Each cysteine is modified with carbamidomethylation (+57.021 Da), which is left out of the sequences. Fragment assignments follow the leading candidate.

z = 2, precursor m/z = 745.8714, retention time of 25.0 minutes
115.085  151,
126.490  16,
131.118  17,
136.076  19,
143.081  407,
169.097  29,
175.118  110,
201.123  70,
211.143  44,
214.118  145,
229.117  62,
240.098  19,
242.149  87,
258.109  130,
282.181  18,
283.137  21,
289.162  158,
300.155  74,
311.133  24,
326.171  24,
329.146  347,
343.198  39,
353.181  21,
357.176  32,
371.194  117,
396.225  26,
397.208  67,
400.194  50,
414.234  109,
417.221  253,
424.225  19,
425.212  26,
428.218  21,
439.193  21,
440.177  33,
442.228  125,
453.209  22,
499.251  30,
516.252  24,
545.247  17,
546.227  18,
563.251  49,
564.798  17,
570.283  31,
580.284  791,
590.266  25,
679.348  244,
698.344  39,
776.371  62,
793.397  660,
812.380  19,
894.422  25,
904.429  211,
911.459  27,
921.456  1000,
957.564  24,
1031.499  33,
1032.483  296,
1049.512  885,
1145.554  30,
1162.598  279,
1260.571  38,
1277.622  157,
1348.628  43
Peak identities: 175.118 = y_1, 289.162 = y_2, 417.221 = y_3, 580.284 = y_4, 679.348 = y_5, 793.397 = y_6, 921.456 = y_7, 1049.512 = y_8, 1162.598 = y_9, 1277.622 = y_10, 143.081 = b_2, 214.118 = b_3, 329.146 = b_4, 442.228 = b_5, 570.283 = b_6, 698.344 = b_7, 812.380 = b_8, 911.459 = b_9, 400.194 = y_3-NH3, 563.251 = y_4-NH3, 776.371 = y_6-NH3, 904.429 = y_7-NH3, 1032.483 = y_8-NH3, 1145.554 = y_9-NH3, 311.133 = b_4-H2O, 424.225 = b_5-H2O, 894.422 = b_9-NH3, 115.085 = a_2, 414.234 = a_5, 201.123 = int. DL-CO, 229.117 = int. DL, 242.149 = int. LQ, 258.109 = int. AAD, 300.155 = int. ADL, 357.176 = int. DLQ, 371.194 = int. AADL, 136.076 = immonium Y
Proposed sequence: AAADLQQNVYQNR, very strong
Theoretical neutral mass: 1489.7274 Da
Explained intensity: 91%
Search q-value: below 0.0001
Organism: Sordaria macrospora
Order not shown by the fragments: none

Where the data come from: The sample comes from Sordaria macrospora. The sample: strain: R19027 (wild type); genotype: wild type; genome: PRJNA391581; material: mycelium; time: 7 days; medium: BMM liquid medium; method: trypsin digestion, pH 8. Proteins were cut into peptides with trypsin.